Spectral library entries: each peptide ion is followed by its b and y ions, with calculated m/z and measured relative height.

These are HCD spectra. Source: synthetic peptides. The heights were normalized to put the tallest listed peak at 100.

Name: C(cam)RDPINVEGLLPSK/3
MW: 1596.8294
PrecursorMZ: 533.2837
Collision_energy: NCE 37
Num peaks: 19
147.113 15 y1
216.587 5 b3++
234.145 15 y2
265.113 5 b4++
317.139 4 b2
321.655 1 b5++
331.198 100 y3
378.677 8 b6++
432.166 33 b3
444.282 12 y4
529.219 35 b4
557.366 2 y5
642.303 33 b5
743.430 20 y7
756.346 54 b6
842.498 4 y8
855.414 4 b7
956.541 4 y9
1041.478 2 b9

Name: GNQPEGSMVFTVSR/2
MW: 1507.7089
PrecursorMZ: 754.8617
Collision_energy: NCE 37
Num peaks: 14
172.072 21 b2
175.119 30 y1
262.151 14 y2
300.130 6 b3
361.219 5 y3
462.267 13 y4
605.300 5 y11++
609.336 30 y5
708.404 20 y6
839.444 19 y7
926.476 12 y8
983.498 43 y9
1112.541 29 y10
1209.593 100 y11

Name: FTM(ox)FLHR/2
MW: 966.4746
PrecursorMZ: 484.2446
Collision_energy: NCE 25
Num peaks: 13
175.119 31 y1
249.123 36 b2
312.178 37 y2
360.187 51 y5++
396.159 15 b3
410.710 100 y6++
425.262 29 y3
543.227 8 b4
572.330 78 y4
656.311 3 b5
719.366 84 y5
793.370 10 b6
820.413 24 y6

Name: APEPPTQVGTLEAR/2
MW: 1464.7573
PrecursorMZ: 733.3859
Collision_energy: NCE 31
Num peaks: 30
169.097 7 b2
175.119 2 y1
246.156 8 y2
298.140 4 b3
375.199 1 y3
395.193 1 b4
437.243 1 y8++
487.767 1 y9++
488.283 1 y4
492.245 1 b5
536.293 6 y10++
584.820 100 y11++
589.330 1 y5
593.293 1 b6
646.352 9 y6
649.341 1 y12++
697.867 1 y13++
721.352 1 b7
745.420 6 y7
820.420 1 b8
873.479 3 y8
877.441 1 b9
974.527 4 y9
978.489 1 b10
1071.579 13 y10
1091.573 1 b11
1168.632 15 y11
1220.616 1 b12
1297.675 4 y12
1394.727 1 y13

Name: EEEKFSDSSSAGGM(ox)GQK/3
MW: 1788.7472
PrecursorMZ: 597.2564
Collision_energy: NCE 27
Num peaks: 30
147.113 5 y1
259.092 7 b2
297.139 4 y6++
332.193 4 y3
332.658 13 y7++
376.174 10 y8++
388.135 1 b3
476.698 2 b8++
479.228 2 y4
520.214 1 b9++
520.719 2 y11++
536.250 16 y5
563.730 3 b10++
564.235 1 y12++
593.271 100 y6
663.298 1 b5
664.308 41 y7
701.817 2 y14++
750.330 2 b6
751.340 30 y8
766.338 5 y15++
830.860 1 y16++
838.372 9 y9
865.357 4 b7
925.404 1 y10
952.389 5 b8
1039.422 4 b9
1040.431 2 y11
1126.453 3 b10
1127.463 1 y12

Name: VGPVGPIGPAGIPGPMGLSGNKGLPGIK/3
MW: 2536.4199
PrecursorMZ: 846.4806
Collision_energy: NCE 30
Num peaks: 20
147.113 16 y1
157.097 4 b2
254.150 31 b3
353.218 11 b4
410.240 17 b5
414.271 40 y4
584.377 6 y6
620.377 14 b7
677.398 12 b8
684.887 9 y14++
761.924 100 y16++
883.536 6 y9
902.509 9 b11
931.022 18 y20++
959.533 18 y21++
970.568 10 y10
1015.594 13 b12
1064.601 10 y23++
1093.112 12 y24++
1522.841 22 y16

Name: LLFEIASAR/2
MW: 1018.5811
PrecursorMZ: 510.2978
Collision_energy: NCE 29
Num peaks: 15
175.119 3 y1
227.175 33 b2
246.156 1 y2
259.158 1 y5++
333.188 7 y3
374.244 4 b3
397.214 6 y7++
404.225 25 y4
453.756 1 y8++
503.286 5 b4
517.309 37 y5
616.370 1 b5
646.352 34 y6
793.420 100 y7
906.504 9 y8

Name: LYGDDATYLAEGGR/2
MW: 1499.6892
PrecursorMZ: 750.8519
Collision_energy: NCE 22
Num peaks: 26
175.119 2 y1
232.140 3 y2
277.155 55 b2
289.162 25 y3
334.176 11 b3
383.198 1 y7++
418.204 25 y4
449.203 17 b4
489.242 47 y5
564.230 17 b5
602.326 39 y6
612.778 11 y12++
635.267 14 b6
694.310 44 y13++
736.315 15 b7
765.389 54 y7
866.437 52 y8
899.378 10 b8
937.474 27 y9
1012.462 11 b9
1052.501 21 y10
1083.499 6 b10
1167.528 11 y11
1212.542 6 b11
1224.549 100 y12
1387.612 6 y13

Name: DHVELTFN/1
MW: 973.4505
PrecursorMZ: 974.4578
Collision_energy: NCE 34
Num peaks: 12
133.061 1 y1
253.093 100 b2
280.129 4 y2
352.162 64 b3
381.177 1 y3
481.204 61 b4
494.261 1 y4
594.288 17 b5
623.304 1 y5
695.336 7 b6
842.404 1 b7
859.431 1 y7